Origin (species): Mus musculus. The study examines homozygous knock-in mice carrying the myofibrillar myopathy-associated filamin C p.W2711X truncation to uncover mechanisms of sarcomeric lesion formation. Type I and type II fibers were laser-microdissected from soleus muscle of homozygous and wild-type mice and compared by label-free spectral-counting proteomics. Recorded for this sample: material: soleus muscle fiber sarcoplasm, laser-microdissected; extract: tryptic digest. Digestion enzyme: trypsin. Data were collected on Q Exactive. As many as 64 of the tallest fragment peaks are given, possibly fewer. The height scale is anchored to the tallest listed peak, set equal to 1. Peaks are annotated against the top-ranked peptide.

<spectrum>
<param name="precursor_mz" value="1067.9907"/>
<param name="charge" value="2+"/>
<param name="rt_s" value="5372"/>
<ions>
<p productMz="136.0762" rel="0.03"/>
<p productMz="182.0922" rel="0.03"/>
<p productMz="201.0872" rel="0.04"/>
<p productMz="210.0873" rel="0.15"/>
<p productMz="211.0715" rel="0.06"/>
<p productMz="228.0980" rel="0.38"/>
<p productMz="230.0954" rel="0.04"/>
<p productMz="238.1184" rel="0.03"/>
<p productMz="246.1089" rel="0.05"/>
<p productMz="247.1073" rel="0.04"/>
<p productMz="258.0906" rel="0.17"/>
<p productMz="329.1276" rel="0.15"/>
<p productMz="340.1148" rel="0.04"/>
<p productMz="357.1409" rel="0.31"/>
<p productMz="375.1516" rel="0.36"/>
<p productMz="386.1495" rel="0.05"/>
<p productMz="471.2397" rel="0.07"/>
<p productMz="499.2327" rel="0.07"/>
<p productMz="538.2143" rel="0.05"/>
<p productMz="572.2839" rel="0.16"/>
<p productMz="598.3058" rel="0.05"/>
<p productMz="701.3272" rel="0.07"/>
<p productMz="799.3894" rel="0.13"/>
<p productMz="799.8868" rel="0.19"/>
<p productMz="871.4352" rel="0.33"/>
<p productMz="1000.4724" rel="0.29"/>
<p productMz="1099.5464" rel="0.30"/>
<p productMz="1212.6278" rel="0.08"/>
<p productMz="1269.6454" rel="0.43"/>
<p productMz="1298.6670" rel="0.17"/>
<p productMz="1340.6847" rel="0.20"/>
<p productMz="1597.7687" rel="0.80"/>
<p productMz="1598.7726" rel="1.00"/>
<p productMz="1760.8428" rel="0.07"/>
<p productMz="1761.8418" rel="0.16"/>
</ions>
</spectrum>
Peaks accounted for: {"136.0762": "immonium Y", "228.0980": "b2-H2O", "230.0954": "internal PC(cam)-CO", "246.1089": "b2", "258.0906": "internal PC(cam)", "329.1276": "internal PC(cam)A", "357.1409": "b3-H2O", "375.1516": "b3", "386.1495": "internal PC(cam)AG", "499.2327": "internal PC(cam)AGL", "538.2143": "b4", "572.2839": "y4", "598.3058": "y10-NH3^2+", "701.3272": "y5", "799.3894": "y14^2+", "799.8868": "y14^2+ M+1", "871.4352": "y7", "1000.4724": "y8", "1099.5464": "y9", "1212.6278": "y10", "1269.6454": "y11", "1340.6847": "y12", "1597.7687": "y14", "1598.7726": "y14 M+1", "1760.8428": "y15"}
Candidate: (cam)-STEYPC(cam)AGLVEGLEYSFR (confidence 75%)